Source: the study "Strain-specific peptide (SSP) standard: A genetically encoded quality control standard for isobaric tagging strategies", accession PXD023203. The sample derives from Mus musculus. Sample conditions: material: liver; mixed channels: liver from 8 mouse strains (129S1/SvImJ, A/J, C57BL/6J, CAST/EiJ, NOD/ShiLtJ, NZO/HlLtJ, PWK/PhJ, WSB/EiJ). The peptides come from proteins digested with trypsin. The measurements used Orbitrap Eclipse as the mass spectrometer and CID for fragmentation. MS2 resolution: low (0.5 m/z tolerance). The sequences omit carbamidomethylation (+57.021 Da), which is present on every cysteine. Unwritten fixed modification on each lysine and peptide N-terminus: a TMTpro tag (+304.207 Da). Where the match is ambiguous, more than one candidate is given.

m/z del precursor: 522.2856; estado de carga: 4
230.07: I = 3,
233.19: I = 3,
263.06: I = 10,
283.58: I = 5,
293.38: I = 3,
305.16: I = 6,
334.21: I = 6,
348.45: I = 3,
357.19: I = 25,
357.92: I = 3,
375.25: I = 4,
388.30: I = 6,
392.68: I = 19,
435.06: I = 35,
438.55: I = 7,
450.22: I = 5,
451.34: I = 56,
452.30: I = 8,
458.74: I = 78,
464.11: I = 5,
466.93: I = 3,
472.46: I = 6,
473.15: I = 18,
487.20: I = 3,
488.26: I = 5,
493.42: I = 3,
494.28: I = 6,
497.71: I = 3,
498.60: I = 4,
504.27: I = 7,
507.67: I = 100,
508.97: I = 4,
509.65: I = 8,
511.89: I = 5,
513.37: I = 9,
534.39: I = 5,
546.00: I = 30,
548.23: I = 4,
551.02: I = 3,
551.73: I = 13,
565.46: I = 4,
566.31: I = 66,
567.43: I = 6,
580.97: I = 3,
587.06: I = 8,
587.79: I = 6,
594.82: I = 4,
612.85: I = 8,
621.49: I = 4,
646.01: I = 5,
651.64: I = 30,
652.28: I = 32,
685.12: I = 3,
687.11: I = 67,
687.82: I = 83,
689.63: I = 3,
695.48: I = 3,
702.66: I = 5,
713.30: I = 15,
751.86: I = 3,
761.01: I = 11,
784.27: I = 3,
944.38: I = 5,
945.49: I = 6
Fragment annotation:
| m/z | ion |
|---|---|
| 451.34 | y1 +K |
| 566.31 | y2 +D |
| 713.30 | y3 +F |
| 357.19 | y3 2+ |
| 392.68 | y4 2+ +A |
| 551.73 | b7 2+ |
| 652.28 | b9 2+ +AE |
| 687.82 | b10 2+ +A |
| 761.01 | b11 2+ +F |
| 567.43 | y2 M+1 |
First choice: NHFTVAQAEAFDK 99%
PTMs: only the fixed ones
Molecular formula: C82[13C]14H146N20[15N]4O27
Intensity explained: 36%
Bond coverage: 5 of 12
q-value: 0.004
Measured neutral mass: 2085.113 Da